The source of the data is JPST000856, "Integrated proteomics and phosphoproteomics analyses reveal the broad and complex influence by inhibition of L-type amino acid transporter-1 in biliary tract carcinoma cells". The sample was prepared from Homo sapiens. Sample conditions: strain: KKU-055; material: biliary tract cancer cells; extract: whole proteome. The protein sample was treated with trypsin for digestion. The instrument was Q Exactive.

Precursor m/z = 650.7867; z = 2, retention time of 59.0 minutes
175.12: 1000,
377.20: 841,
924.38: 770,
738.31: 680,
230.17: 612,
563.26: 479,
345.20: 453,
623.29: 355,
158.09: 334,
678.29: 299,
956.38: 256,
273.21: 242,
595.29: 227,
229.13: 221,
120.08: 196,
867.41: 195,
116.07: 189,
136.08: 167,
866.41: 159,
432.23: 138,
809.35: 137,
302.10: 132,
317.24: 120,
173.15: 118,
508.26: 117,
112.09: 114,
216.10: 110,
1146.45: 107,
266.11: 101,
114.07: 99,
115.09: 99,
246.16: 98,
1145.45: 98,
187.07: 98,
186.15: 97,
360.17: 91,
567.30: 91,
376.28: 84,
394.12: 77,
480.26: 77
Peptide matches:
1. [TMT6plex]-DYN[Deamidated]DADMAR | 0.99
Modified residues: a TMT 6/10/11-plex tag on the N-terminus and deamidation on N3
Elemental formula: C50[13C]4H82N13[15N]O21S
Theoretical neutral mass: 1299.5604 Da
Matched intensity: 77%
Cleavages seen: 8 of 8
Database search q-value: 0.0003
Source protein: LRP chaperone MESD (MESD, Q14696)
Location: 57-65
Precursor neutral mass: 1299.559 Da
Ion assignments: y1+ 175.12; y3+ 377.20; b6+ 924.38; b4+ 738.31; whole tag 230.17; y5+ 563.26; b1+ 345.20; b3+ 623.29; y1-NH3+ 158.09; y6+ 678.29; y8+ 956.38; a3+ 595.29; y2-NH3+ 229.13; imm(Y) 136.08; b5+ 809.35; N[Deamidated]DA internal 302.10; b2+ 508.26; imm(R-NH3) 112.09; y2+ 246.16; DA internal 187.07; y3-NH3+ 360.17; YN[Deamidated]D internal 394.12; a2+ 480.26